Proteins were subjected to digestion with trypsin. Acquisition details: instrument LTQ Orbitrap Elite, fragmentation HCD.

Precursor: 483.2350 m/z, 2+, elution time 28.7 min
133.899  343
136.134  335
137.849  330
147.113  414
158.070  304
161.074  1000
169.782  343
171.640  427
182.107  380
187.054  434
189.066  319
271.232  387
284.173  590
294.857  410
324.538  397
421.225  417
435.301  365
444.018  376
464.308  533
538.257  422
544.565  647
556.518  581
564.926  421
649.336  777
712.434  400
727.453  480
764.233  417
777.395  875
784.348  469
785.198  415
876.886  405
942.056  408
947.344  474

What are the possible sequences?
{"GMQEVHHK": "98%"}

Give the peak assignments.
147.11 -> y1 | 161.07 -> a2 | 189.07 -> b2 | 284.17 -> y2 | 421.23 -> y3 | 649.34 -> y5 | 777.40 -> y6

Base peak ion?
Assignment for m/z 161.074: a2, i.e. the first 2 residues (GM), charge 1+, minus CO.

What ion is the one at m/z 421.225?
The peak at m/z 421.225 is y3: the last 3 residues (HHK), charge 1+.